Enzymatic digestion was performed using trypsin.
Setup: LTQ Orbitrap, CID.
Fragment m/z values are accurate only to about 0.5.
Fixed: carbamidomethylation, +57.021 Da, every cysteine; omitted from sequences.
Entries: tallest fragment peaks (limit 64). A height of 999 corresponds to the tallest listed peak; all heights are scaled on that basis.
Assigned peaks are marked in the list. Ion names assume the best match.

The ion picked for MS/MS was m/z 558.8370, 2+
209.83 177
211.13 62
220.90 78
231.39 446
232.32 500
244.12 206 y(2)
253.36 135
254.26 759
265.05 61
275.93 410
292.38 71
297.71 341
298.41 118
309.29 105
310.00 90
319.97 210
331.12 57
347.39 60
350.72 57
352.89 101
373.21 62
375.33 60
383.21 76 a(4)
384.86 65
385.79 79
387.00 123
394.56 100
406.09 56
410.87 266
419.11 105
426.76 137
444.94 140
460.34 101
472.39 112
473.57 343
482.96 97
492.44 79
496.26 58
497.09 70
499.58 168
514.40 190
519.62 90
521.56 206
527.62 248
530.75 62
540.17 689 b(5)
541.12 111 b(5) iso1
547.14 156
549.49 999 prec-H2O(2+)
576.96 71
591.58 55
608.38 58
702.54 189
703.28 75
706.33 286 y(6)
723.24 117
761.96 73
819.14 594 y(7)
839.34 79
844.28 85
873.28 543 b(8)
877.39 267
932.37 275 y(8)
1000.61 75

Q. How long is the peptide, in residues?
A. The peptide has 10 residues.

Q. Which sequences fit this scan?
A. LAILEAYVPK 0.95